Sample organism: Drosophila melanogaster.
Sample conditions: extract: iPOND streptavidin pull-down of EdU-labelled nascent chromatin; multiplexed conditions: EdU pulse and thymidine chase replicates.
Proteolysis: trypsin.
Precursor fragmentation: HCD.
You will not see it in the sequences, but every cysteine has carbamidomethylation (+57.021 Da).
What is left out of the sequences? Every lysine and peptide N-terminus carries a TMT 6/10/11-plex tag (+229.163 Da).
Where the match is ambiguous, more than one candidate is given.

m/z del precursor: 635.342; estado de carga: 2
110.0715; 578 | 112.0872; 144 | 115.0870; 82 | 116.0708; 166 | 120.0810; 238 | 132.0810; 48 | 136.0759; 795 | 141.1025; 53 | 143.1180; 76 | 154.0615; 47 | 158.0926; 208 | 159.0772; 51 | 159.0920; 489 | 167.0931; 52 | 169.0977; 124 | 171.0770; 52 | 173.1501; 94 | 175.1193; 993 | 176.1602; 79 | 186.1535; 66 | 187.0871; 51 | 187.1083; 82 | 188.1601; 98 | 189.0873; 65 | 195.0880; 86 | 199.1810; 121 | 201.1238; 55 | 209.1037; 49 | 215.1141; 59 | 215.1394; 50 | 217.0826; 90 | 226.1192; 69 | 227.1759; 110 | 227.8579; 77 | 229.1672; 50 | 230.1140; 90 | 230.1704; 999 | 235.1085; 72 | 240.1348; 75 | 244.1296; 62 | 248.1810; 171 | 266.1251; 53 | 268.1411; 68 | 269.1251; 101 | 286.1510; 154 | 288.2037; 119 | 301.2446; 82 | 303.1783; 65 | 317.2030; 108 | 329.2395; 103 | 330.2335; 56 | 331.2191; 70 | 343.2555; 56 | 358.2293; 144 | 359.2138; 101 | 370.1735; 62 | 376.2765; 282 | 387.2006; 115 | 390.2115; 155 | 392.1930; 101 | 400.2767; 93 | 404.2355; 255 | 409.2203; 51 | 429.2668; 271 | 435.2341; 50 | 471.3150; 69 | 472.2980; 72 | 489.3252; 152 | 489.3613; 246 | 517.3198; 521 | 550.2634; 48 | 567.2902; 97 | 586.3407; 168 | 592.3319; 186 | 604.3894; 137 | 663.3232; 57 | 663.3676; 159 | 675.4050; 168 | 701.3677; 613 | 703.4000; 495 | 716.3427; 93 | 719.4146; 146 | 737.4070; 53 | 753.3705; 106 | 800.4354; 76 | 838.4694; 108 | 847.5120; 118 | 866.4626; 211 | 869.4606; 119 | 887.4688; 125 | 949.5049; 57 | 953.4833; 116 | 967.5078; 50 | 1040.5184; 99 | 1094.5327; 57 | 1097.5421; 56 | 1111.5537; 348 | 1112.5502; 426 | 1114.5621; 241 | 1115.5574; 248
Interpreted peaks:
112.09  immonium R-NH3
136.08  immonium Y
158.09  y1-NH3
159.09  immonium W
175.12  y1
230.17  cleaved tag
286.15  y2-NH3
303.18  y2
317.20  b1
387.20  y3-NH3
404.24  b2
489.33  a3
517.32  b3
550.26  y4-NH3
567.29  y4
675.41  a4
703.40  b4
753.37  y5
838.47  a5
866.46  b5
949.50  b6-H2O
953.48  y7
967.51  b6
Potential peptides:
1. SSLWYTQR | almost certain
Elemental formula: C55[13C]4H89N14[15N]O16; Theoretical neutral mass: 1268.6716 Da; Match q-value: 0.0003; Observed mass: 1268.669 Da